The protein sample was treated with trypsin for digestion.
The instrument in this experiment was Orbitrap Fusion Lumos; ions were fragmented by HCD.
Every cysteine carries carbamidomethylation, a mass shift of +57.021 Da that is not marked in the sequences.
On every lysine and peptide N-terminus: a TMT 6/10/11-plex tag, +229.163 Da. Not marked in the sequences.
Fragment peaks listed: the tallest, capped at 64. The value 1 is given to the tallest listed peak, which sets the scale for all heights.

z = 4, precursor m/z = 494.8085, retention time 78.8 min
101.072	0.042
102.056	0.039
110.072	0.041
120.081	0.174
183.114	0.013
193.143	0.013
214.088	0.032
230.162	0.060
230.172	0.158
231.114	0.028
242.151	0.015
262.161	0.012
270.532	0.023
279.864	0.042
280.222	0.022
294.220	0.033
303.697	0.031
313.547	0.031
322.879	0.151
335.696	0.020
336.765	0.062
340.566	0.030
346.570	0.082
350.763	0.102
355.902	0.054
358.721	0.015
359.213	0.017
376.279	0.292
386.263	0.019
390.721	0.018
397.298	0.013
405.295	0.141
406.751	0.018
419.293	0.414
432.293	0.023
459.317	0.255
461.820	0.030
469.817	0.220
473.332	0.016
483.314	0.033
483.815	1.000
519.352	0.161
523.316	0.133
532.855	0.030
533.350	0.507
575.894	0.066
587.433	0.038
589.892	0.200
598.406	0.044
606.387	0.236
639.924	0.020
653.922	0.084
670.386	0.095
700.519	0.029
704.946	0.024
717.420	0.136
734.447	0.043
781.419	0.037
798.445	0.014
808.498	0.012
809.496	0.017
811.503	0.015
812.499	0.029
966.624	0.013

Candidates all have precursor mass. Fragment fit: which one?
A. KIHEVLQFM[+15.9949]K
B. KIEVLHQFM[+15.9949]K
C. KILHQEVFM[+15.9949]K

A - KIHEVLQFM[+15.9949]K. In terms of matched b and y ions, the counts are 19 for A, 12 for B and 10 for C.

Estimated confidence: 0.99
Assignments: 101.072 Q immonium; 102.056 E immonium; 110.072 H immonium; 120.081 F immonium; 230.162 y2-CH4SO(2+); 230.172 whole tag; 242.151 int. LQ; 262.161 y2(2+); 279.864 b3(3+); 294.220 b1(2+); 303.697 y3-CH4SO(2+); 322.879 b4(3+); 335.696 y3(2+); 350.763 b2(2+); 355.902 b5(3+); 376.279 y1; 419.293 b3(2+); 459.317 y2-CH4SO; 483.815 b4(2+); 523.316 y2; 533.350 b5(2+); 587.433 b1; 589.892 b6(2+); 606.387 y3-CH4SO; 653.922 b7(2+); 670.386 y3; 700.519 b2; 734.447 y4-CH4SO; 781.419 y4-NH3; 798.445 y4; 966.624 b4